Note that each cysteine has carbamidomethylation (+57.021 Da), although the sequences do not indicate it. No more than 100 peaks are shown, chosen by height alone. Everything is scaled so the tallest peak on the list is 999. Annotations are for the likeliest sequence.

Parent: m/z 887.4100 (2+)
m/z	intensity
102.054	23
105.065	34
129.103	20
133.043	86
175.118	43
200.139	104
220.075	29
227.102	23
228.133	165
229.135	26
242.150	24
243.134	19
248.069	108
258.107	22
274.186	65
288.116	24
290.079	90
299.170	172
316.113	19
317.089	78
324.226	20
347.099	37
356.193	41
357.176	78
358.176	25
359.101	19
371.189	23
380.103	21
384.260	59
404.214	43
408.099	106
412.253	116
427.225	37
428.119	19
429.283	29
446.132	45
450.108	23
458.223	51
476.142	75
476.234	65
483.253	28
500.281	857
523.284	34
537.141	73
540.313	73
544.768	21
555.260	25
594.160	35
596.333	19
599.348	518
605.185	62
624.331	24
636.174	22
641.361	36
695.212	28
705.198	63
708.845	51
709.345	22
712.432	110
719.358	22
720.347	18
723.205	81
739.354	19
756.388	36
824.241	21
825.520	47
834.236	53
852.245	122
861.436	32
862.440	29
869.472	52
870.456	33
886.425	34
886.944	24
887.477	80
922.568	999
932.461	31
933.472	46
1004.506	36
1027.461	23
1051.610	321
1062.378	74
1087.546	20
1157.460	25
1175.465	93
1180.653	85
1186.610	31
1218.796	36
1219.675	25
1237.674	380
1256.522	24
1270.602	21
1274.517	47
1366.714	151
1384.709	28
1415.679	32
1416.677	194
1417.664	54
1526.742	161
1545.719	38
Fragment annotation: y8 at 922.568, y4 at 500.281, y5 at 599.348, y11 at 1237.674, y9 at 1051.610, y13 at 1526.742, y12 at 1366.714, b7 at 852.245, y6 at 712.432, b2 at 248.069, b3 at 408.099, b10 at 1175.465, CE internal at 290.079, C(cam) immonium at 133.043, y10 at 1180.653, b6 at 723.205, CEGE internal at 476.142, b9 at 1062.378, b4 at 537.141, y2 at 274.186, b6-H2O at 705.198, b7-H2O at 834.236, y7 at 825.520, y1 at 175.118, CEG internal at 347.099, b5 at 594.160, a2 at 220.075, a6 at 695.212, y4-NH3 at 483.253, b10-H2O at 1157.460, b11-H2O at 1256.522, CCE internal at 450.108, E immonium at 102.054, EP internal at 227.102, a3 at 380.103, PLI internal at 324.226, EGE internal at 316.113
Peptide matches:
1. SCCEGEEPLIVPEVR 99%
Modifications: only the fixed ones
Mass error: -1.1 ppm
Matched intensity: 65%
Organism: Homo sapiens
Measured neutral mass: 1772.805 Da
Order not shown by the fragments: S1-C2, P12-E13

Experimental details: Species sampled: Homo sapiens. Method used for fragmentation: HCD.